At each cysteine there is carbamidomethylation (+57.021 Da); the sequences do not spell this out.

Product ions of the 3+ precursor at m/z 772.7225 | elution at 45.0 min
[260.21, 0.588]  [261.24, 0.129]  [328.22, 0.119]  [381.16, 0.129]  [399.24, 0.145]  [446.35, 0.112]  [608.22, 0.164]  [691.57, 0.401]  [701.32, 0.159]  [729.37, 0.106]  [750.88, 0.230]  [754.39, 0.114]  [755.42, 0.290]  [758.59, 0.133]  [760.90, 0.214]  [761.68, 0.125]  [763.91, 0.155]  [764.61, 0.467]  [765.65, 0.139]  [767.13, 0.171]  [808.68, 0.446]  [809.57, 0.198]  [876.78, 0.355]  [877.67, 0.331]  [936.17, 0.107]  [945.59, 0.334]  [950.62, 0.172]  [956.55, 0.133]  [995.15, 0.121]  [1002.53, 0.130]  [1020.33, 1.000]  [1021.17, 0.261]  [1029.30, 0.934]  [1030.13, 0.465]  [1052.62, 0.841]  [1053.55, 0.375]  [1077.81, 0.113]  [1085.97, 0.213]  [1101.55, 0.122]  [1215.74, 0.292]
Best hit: EDATFHSTLVGGALRGEEADIK
Confidence: very strong
Could also be: none
Chemical formula: C99H158N28O36 | Monoisotopic mass: 2315.1394 Da | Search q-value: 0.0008 | Peptide ends: one end was not made by the enzyme | Order not shown by the fragments: E1-T4, T8-L9, G11-E18, A19-D20, I21-K22
Annotated peaks: 1029.30 = b20^2+, 260.21 = y2, 764.61 = y15^2+, 808.68 = y16^2+, 691.57 = y20^3+ or b14-H2O^2+, 876.78 = y17^2+, 1215.74 = y12, 950.62 = y18^2+, 767.13 = p-H2O^3+, 608.22 = b12^2+ or y12^2+, 701.32 = b6, 399.24 = b4-H2O, 1002.53 = b9, 381.16 = y7^2+ or y11-H2O^3+, 1101.55 = y10 or b10, 446.35 = y4, 936.17 = b18^2+

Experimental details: Species of origin: Cutibacterium granulosum DSM 20700. For digestion, trypsin was used. The mass spectrometer used was Orbitrap Fusion Lumos, with CID as the fragmentation method. Fragment m/z values are accurate only to about 0.5.